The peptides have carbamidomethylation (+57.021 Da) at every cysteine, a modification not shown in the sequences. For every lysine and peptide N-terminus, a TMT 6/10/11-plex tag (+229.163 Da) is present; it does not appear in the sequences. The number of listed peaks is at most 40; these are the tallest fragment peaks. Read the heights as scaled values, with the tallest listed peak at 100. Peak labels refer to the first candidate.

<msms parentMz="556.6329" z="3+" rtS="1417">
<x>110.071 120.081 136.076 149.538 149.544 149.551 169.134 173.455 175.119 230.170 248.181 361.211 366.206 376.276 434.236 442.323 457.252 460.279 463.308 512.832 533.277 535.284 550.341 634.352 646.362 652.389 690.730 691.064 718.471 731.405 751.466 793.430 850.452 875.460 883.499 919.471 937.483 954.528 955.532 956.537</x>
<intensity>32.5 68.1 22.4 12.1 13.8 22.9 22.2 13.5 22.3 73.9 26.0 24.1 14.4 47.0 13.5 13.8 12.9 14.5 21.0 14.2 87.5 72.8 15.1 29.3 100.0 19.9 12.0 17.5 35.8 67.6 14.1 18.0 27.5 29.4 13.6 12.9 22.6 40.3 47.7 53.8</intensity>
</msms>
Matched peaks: {"120.081": "F immonium", "175.119": "y1", "230.170": "cleaved tag", "366.206": "y7(2+)", "434.236": "y4", "533.277": "b3", "535.284": "y5", "634.352": "y6", "646.362": "b4", "731.405": "y7", "793.430": "b5", "850.452": "b6", "875.460": "y9", "919.471": "b7-H2O", "937.483": "b7"}
Peptide matches:
  TSDIFGSPVTATSR	99%
Chemical formula: C69[13C]4H119N18[15N]O25
Monoisotopic mass: 1666.8729 Da
Share of listed intensity explained: 53%
Backbone bonds with an ion: 9 of 13
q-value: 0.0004
Source protein: Jupiter microtubule associated homolog 2 (JPT2, Q9H910)
Neutral mass: 1666.877 Da

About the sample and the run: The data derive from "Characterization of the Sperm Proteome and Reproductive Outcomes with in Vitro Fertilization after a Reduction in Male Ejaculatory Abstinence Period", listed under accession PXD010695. Sample organism: Homo sapiens. Recorded for this sample: material: sperm from semen; clinical group: normal. Peptides were generated by digestion with trypsin. The instrument in this experiment was Orbitrap Fusion; ions were fragmented by HCD.